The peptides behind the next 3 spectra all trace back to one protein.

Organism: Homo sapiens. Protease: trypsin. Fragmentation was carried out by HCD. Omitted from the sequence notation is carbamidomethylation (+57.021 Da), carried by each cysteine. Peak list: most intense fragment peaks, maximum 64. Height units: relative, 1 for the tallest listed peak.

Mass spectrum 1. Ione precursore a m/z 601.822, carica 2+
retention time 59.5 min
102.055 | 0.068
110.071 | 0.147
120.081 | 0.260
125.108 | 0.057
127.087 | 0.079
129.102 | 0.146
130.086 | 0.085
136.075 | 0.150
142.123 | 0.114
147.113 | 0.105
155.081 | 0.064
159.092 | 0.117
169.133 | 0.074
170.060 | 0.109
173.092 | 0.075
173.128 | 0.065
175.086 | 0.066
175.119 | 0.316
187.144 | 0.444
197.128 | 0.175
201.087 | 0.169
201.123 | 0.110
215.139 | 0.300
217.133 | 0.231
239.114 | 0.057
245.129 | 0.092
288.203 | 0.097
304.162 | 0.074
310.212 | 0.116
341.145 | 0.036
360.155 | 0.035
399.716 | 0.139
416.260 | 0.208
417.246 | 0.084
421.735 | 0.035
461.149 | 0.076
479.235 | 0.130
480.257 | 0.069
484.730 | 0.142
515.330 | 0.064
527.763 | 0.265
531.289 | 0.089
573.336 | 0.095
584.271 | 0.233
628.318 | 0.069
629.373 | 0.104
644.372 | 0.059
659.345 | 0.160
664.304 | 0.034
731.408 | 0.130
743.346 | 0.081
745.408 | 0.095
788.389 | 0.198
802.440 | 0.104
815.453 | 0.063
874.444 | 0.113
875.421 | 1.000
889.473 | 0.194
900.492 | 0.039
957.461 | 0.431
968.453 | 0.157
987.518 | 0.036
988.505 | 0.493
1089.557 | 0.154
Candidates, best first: {"LTISEQNIQ(deam)R": 0.90, "LTISEQN(deam)IQR": 0.05}
Peak annotations, assuming the first:
immonium E: 102.055
y1: 175.119
a2: 187.144
b2-H2O: 197.128
b2: 215.139
y2: 304.162
b3-H2O: 310.212
y3: 417.246
y4: 531.289
y5: 659.345
y6: 788.389
y7: 875.421
y8: 988.505
y9: 1089.557

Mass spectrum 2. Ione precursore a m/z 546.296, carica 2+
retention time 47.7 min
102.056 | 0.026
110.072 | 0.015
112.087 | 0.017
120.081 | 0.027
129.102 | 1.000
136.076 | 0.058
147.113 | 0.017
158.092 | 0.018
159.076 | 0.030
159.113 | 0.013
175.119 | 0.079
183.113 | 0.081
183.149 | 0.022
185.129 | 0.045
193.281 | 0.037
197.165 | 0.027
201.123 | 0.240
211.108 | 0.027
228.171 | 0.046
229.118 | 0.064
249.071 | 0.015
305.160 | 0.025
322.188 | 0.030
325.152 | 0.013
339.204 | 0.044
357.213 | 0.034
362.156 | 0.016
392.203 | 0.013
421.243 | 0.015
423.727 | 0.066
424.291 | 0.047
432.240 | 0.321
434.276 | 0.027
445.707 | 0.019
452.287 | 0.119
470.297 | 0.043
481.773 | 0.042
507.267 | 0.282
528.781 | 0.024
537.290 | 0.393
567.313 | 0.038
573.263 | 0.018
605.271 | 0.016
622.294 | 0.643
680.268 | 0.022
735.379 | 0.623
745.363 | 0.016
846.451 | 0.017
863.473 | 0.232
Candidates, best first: {"EVKIDGQFR": 0.99}
Peak annotations:
a1: 102.056
immonium R-NH3: 112.087
immonium F: 120.081
y1-NH3: 158.092
y1: 175.119
a2: 201.123
b2-H2O: 211.108
int(VK): 228.171
b2: 229.118
y2-NH3: 305.160
y2: 322.188
b3-H2O: 339.204
b3: 357.213
y7-NH3(2+): 423.727
y7(2+): 432.240
b4-H2O: 452.287
b4: 470.297
y8(2+): 481.773
y4: 507.267
prec-H2O(2+): 537.290
b5-H2O: 567.313
y5-NH3: 605.271
y5: 622.294
y6: 735.379
y7-NH3: 846.451
y7: 863.473

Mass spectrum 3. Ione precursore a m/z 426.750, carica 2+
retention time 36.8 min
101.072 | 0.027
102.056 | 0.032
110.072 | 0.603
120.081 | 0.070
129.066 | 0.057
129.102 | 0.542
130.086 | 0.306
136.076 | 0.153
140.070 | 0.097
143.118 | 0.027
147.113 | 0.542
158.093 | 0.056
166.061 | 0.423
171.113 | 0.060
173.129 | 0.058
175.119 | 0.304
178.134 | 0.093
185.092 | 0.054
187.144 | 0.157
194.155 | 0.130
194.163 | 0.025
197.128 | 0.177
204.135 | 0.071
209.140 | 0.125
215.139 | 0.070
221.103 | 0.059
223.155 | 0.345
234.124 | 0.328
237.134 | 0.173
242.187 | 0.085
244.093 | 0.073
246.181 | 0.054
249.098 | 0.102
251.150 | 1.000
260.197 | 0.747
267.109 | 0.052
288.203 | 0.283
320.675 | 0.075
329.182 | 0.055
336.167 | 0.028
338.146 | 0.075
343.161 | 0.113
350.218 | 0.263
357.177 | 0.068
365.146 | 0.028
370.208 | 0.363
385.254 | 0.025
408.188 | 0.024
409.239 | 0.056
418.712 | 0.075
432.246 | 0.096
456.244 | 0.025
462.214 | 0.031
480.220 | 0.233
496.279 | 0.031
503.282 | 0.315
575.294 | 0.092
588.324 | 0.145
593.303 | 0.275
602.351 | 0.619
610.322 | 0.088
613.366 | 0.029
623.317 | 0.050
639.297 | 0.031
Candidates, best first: {"LHVAGN(deam)LK": 0.99}
Peak annotations:
int(AG-CO): 101.072
immonium H: 110.072
int(AG): 129.066
y1-H2O: 129.102
y1-NH3: 130.086
int(VA-CO): 143.118
y1: 147.113
int(VA): 171.113
int(HV-CO): 209.140
a2: 223.155
int(HV): 237.134
y2-H2O: 242.187
int(AGN(deam)): 244.093
b2: 251.150
y2: 260.197
int(VAGN(deam)): 343.161
b3: 350.218
int(AGN(deam)L): 357.177
y7(2+): 370.208
y4: 432.246
y5: 503.282
b6-H2O: 575.294
b6: 593.303
y6: 602.351

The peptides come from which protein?
Apolipoprotein B-100 (APOB, P04114).